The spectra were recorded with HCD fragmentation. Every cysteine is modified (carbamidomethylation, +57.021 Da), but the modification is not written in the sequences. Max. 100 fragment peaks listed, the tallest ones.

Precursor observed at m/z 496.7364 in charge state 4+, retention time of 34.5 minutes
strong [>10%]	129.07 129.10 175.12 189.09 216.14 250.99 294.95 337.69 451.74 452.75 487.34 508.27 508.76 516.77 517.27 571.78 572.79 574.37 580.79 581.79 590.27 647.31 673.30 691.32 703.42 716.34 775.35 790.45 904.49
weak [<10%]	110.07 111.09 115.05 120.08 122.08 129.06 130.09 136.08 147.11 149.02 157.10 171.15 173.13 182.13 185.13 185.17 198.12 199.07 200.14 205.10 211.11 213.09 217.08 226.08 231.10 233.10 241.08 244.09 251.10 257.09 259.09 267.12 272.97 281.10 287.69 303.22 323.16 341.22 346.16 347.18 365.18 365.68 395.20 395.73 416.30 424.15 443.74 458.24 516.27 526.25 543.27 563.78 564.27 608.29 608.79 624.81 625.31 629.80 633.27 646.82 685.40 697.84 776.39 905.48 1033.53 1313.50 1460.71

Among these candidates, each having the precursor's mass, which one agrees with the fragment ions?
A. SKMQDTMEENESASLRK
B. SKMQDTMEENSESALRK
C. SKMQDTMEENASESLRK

Answer: B (SKMQDTMEENSESALRK). Matching the b and y ions to the spectrum gives 19 for A, 21 for B and 18 for C.

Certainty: near certain
Peaks accounted for: y1-H2O = 129.10 | y1-NH3 = 130.09 | y1 = 147.11 | int(AL) = 185.13 | int(DT-CO) = 189.09 | b2-H2O = 198.12 | int(DT-H2O) = 199.07 | y3-NH3²⁺ = 200.14 | int(TM-CO) = 205.10 | b2 = 216.14 | int(DT) = 217.08 | int(EE-CO) = 231.10 | int(TM) = 233.10 | int(EE-H2O) = 241.08 | int(QD) = 244.09 | int(EE) = 259.09 | y5²⁺ = 287.69 | y2 = 303.22 | b6²⁺ = 346.16 | b3 = 347.18 | y7²⁺ = 395.73 | y3 = 416.30 | y8-H2O²⁺ = 443.74 | y8²⁺ = 452.75 | y4 = 487.34 | y9-H2O²⁺ = 508.27 | y9-NH3²⁺ = 508.76 | y9²⁺ = 517.27 | y10-H2O²⁺ = 572.79 | y5 = 574.37 | y10²⁺ = 581.79 | b5 = 590.27 | y11²⁺ = 647.31 | b6-H2O = 673.30 | y6-H2O = 685.40 | b6 = 691.32 | y12²⁺ = 697.84 | y6 = 703.42 | y7 = 790.45 | y8 = 904.49 | y9 = 1033.53